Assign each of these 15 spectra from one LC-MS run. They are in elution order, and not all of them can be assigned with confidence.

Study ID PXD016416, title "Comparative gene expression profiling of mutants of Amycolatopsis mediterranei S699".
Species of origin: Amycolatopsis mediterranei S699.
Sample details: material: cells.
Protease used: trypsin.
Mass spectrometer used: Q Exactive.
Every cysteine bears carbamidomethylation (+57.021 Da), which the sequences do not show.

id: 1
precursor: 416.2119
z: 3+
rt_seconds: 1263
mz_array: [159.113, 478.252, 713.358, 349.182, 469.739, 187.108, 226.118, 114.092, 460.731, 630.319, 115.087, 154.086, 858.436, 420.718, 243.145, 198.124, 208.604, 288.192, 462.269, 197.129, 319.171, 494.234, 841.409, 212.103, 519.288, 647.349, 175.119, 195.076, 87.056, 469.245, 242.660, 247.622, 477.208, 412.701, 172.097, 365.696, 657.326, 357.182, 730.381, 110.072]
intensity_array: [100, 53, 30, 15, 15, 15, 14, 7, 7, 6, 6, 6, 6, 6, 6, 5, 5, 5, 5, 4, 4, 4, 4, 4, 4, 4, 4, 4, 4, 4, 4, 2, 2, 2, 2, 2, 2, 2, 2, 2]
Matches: none found

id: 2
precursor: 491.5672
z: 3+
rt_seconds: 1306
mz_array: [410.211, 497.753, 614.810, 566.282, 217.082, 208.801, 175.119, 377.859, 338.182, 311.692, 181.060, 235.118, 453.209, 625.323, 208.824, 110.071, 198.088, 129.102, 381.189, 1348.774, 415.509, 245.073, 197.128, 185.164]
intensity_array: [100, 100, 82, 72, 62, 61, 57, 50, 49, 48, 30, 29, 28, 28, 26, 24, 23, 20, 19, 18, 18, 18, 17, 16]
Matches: {"DEPHADADKYRR": "high, 90%"}
Calculated monoisotopic mass: 1471.6804 Da | Organism: Amycolatopsis mediterranei
Labelled peaks:
- Imm-H, 110.071
- y(1)+, 175.119
- a(2)+, 217.082
- int(PH), 235.118
- b(2)+, 245.073
- y(4)++, 311.692
- y(9)+++, 377.859
- y(10)+++, 410.211
- y(8)++, 497.753
- y(9)++, 566.282
- y(10)++, 614.810

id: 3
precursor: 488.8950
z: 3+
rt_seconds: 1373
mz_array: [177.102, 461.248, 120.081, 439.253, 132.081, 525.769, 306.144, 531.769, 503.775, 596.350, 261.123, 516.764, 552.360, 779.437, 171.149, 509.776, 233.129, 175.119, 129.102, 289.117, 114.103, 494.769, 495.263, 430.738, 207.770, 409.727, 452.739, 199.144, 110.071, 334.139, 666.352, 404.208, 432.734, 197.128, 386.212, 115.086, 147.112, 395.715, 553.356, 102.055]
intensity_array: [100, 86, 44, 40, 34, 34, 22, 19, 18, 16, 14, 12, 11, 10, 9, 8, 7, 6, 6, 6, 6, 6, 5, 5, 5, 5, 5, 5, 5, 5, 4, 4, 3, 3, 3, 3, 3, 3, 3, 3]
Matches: none found

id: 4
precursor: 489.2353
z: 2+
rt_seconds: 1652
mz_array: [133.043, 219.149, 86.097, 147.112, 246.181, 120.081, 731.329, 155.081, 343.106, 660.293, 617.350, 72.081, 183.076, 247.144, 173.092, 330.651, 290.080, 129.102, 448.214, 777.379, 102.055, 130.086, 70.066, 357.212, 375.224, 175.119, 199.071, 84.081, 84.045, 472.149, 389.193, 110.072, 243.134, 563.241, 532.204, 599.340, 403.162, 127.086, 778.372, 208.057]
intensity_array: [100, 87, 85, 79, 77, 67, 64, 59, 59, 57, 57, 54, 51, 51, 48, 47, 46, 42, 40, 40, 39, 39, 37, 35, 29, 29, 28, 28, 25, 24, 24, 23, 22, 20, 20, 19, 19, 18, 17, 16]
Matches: {"EACELEVK": "high, 95%"}
Calculated monoisotopic mass: 976.4535 Da | Organism: Amycolatopsis mediterranei
Labelled peaks:
- Imm-V, 72.081
- Imm-E-H2O, 84.045
- Imm-K-NH3, 84.081
- Imm-L/I, 86.097
- a(1)+, 102.055
- y(1)-H2O+, 129.102
- y(1)-NH3+, 130.086
- Imm-C(cam), 133.043
- y(1)+, 147.112
- a(2)+, 173.092
- b(2)-H2O+, 183.076
- int(EL), 243.134
- y(2)+, 246.181
- int(CE), 290.080
- b(3)-H2O+, 343.106
- y(3)-H2O+, 357.212
- y(3)+, 375.224
- y(6)++, 389.193
- int(CEL), 403.162
- b(4)-H2O+, 472.149
- int(CELE), 532.204
- y(5)-H2O+, 599.340
- y(5)+, 617.350
- y(6)+, 777.379
Further peaks fit a co-eluting peptide: FVAPDGSER, 2+, precursor 489.24. Ions: y(1)+ 175.119, b(2)+ 247.144, y(4)+ 448.214, y(5)+ 563.241, y(6)+ 660.293, y(7)+ 731.329

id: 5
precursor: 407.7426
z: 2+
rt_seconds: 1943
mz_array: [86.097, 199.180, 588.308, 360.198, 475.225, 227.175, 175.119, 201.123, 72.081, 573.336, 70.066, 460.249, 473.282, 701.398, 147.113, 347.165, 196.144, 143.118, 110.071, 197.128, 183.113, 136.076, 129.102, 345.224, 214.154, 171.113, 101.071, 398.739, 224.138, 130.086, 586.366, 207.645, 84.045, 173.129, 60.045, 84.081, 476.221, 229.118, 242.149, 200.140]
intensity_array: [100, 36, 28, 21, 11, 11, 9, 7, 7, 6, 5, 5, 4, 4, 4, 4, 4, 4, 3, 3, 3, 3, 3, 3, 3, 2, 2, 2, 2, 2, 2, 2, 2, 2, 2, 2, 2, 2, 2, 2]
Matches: {"LLLDGQR": "high, 85%"}
Calculated monoisotopic mass: 813.4709 Da | Organism: Amycolatopsis mediterranei
Labelled peaks:
- Imm-Q-NH3, 84.045
- Imm-L/I, 86.097
- Imm-Q, 101.071
- y(1)+, 175.119
- a(2)+, 199.180
- int(LD-CO), 201.123
- b(2)+, 227.175
- int(LD), 229.118
- y(3)+, 360.198
- precursor-H2O++, 398.739
- y(4)+, 475.225
- y(5)+, 588.308
- y(6)+, 701.398

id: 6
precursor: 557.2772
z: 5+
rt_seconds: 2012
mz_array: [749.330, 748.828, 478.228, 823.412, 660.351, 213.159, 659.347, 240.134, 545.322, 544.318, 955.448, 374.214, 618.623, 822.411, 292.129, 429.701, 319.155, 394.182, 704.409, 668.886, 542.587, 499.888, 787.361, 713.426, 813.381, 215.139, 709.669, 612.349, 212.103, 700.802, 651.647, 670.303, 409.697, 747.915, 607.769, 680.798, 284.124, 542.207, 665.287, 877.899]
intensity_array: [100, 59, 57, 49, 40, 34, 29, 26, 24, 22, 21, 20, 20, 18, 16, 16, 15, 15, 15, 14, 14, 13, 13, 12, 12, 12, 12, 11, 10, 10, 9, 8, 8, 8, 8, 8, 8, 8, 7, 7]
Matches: unknown

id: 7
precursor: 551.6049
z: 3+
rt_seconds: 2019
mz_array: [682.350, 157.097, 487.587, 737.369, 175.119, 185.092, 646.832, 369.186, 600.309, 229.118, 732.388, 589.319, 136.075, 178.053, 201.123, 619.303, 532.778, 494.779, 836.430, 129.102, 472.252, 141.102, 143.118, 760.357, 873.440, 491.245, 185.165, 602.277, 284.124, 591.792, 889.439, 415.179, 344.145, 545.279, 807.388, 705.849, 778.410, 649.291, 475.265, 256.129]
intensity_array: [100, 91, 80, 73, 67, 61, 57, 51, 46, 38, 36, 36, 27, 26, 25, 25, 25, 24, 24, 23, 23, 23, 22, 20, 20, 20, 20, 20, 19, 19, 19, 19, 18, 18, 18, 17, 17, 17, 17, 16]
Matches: not identified

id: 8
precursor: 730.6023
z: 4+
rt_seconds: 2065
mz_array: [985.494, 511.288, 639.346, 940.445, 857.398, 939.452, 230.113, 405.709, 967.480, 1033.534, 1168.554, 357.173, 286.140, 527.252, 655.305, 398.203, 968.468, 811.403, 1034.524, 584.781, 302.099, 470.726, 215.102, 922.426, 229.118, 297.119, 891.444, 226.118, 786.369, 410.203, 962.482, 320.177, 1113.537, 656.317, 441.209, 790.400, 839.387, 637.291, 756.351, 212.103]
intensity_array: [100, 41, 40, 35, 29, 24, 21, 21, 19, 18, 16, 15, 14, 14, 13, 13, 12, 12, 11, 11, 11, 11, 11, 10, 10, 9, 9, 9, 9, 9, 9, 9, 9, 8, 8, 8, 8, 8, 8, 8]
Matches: no peptide assigned

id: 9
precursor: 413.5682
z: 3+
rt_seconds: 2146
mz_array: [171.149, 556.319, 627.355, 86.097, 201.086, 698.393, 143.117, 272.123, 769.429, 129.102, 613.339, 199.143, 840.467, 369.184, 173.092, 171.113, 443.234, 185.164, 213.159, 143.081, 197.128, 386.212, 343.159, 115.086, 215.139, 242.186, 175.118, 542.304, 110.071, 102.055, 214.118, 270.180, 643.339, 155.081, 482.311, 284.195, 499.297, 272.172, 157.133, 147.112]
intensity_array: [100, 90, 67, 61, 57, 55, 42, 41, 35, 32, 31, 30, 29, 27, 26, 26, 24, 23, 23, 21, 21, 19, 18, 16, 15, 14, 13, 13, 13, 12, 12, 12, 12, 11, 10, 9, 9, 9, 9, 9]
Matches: {"GDAALLAAVNAPR": "moderate, 80%"}
Labelled peaks:
- Imm-L/I, 86.097
- y(1)+, 175.118
- y(2)+, 272.172
- y(5)+, 556.319
- y(6)+, 627.355
- y(7)+, 698.393

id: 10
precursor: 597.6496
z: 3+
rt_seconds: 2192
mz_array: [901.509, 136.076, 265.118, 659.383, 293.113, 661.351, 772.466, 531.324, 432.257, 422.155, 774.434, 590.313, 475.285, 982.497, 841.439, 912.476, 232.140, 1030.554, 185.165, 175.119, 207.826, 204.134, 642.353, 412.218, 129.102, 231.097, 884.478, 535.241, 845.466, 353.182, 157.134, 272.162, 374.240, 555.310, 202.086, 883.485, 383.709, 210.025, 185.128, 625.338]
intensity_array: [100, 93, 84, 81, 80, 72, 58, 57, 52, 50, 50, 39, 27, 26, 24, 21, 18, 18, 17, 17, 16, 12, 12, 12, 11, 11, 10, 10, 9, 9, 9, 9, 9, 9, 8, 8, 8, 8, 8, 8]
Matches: no confident match
Some peaks fit a peptide that may have been co-isolated: YEELQVTVGR, 2+, precursor 597.31. Ions: y(1)+ 175.119, y(2)+ 232.140, b(2)+ 293.113, b(3)+ 422.155, y(4)+ 432.257, y(5)+ 531.324, b(4)+ 535.241, y(6)+ 659.383, y(7)+ 772.466, y(8)+ 901.509, y(9)+ 1030.554

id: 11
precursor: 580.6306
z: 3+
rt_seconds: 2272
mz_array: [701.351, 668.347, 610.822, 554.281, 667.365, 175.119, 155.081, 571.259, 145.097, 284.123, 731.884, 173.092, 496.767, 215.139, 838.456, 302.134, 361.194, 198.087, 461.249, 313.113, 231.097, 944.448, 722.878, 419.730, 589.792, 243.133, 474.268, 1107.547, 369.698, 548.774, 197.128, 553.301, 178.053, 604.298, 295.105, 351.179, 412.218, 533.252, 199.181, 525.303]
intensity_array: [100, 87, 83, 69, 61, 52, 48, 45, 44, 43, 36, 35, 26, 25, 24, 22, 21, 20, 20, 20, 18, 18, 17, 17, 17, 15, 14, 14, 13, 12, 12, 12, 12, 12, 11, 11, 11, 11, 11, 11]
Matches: no peptide assigned

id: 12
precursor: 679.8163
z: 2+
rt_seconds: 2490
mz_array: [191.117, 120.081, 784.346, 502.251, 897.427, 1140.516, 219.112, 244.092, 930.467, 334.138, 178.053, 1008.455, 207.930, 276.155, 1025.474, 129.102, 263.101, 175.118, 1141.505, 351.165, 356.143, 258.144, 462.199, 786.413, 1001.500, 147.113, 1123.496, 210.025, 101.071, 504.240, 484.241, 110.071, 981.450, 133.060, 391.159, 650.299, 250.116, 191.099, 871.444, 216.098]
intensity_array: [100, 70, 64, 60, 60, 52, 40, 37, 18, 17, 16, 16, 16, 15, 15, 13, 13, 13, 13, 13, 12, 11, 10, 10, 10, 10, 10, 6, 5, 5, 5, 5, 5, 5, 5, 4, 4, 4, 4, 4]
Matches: none found

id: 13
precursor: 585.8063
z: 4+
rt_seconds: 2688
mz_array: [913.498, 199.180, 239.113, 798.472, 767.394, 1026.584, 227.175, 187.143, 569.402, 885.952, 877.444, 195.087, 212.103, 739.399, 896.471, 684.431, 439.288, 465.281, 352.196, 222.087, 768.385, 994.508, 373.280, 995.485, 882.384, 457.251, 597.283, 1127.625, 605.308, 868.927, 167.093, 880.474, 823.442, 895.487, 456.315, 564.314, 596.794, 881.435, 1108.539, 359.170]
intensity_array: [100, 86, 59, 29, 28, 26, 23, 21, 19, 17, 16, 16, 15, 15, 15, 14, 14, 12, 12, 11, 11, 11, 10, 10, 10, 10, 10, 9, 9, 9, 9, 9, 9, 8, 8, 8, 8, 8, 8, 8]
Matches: no reliable match

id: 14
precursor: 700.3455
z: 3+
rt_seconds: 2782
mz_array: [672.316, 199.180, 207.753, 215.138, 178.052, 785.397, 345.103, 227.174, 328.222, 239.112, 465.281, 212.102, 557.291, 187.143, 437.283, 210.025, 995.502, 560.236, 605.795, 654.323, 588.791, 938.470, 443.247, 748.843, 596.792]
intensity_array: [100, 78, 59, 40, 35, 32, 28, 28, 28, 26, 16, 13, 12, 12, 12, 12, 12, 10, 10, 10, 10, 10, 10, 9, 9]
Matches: unidentified

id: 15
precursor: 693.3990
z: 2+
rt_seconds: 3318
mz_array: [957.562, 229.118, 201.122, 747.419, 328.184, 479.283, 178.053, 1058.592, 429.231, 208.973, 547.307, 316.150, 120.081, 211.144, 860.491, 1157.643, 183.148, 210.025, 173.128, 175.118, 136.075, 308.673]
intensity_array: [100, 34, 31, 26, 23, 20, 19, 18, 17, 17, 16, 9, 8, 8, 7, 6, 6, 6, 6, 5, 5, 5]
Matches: unassigned